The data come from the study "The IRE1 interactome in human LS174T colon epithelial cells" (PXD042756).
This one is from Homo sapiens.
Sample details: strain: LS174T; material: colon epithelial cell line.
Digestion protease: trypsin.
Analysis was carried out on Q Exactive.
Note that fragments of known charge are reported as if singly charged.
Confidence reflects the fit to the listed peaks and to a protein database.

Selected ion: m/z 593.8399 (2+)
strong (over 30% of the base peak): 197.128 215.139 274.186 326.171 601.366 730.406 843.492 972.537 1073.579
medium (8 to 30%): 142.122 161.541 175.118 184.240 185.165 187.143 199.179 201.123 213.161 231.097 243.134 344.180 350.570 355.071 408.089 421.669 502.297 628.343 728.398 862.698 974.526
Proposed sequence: LTEIEVLDVR (high, 99%)
Modified residues: none
Monoisotopic mass: 1185.6605 Da
Intensity explained: 78%
Backbone bonds with an ion: 8 of 9
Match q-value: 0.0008
Organism: Homo sapiens
Measured neutral mass: 1185.665 Da
Stretches of unproven order: L7-D8
Ions assigned:
y1	175.12
internal VL-CO	185.17
a2	187.14
b2-H2O	197.13
internal VL	213.16
b2	215.14
internal TE	231.10
internal EI	243.13
y2	274.19
b3-H2O	326.17
b3	344.18
y4	502.30
y5	601.37
y6	730.41
y7	843.49
y8	972.54
y9	1073.58